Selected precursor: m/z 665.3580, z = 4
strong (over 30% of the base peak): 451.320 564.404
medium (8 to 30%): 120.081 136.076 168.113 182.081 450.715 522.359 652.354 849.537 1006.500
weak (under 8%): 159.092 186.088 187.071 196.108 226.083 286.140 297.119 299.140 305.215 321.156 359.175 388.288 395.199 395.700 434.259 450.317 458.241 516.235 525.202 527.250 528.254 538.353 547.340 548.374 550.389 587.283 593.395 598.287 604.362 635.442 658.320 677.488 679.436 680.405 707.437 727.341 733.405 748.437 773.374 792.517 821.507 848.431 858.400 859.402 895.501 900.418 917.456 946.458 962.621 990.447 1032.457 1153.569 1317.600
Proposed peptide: (+304.21)-ELGEDSAFGNSLVDVGEALK(+304.21) (very strong)
PTMs: a TMTpro tag on the N-terminus and a TMTpro tag on K20; Precursor error: -0.6 ppm; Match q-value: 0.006; Source protein: Endophilin-A3 (Sh3gl3, Q62421); Residues: 103-122; Observed mass: 2657.403 Da
Explained peaks: 451.320 -> y1; 564.404 -> y2; 120.081 -> F immonium; 1006.500 -> b7; 286.140 -> int VGE; 821.507 -> y5; 848.431 -> b5; 305.215 -> whole tag; 917.456 -> b6-H2O; 635.442 -> y3; 733.405 -> b4; 434.259 -> b1; 1153.569 -> b8; 547.340 -> b2; 604.362 -> b3; 187.071 -> int GE

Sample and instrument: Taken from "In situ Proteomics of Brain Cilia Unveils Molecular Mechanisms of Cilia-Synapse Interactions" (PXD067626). The material is from Mus musculus. Sample conditions: extract: streptavidin-enriched biotinylated proteins; fraction: fraction 5. Peptides were produced with trypsin as the protease. The technique used to fragment the peptides was HCD.